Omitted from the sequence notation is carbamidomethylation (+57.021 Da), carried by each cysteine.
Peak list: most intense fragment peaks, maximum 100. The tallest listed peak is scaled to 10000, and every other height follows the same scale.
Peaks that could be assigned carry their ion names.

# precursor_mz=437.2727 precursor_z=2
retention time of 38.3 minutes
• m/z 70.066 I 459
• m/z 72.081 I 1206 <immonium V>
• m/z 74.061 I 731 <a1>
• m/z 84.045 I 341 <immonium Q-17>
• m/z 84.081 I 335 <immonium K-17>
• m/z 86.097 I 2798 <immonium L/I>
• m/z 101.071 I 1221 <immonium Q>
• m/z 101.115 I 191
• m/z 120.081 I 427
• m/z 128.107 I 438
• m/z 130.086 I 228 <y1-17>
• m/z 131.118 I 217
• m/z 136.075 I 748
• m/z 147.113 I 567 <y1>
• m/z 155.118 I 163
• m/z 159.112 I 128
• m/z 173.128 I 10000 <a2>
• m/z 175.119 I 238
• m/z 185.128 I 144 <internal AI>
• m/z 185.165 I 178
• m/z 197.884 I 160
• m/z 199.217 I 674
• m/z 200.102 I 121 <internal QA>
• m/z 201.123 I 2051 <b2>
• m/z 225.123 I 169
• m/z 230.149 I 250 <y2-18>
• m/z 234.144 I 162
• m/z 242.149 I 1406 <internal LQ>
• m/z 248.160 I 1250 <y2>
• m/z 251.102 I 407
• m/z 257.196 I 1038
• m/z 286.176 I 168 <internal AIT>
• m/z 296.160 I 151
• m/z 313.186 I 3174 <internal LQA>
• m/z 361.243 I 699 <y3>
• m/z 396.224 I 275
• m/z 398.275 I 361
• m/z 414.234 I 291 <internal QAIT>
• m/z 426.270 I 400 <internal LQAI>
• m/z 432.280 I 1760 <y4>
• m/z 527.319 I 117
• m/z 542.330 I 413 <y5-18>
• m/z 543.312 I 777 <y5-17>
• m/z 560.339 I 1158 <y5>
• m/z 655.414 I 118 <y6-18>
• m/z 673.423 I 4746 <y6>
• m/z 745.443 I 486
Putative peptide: TVLQAITK
Reliability: high
Formula: C39H72N10O12
Intensity explained: 83%
Backbone bonds with an ion: 6 of 7
Protein: Asparagine--tRNA ligase, cytoplasmic (G4LWW1)
Position in protein: 25-32
Stretches of unproven order: T1-V2

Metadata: Taxonomy: Schistosoma mansoni. Sample conditions: material: esophageal fragment of adult worm; time: adult, 45 days after mouse infection. Enzyme: trypsin. The spectra were recorded on Q Exactive HF.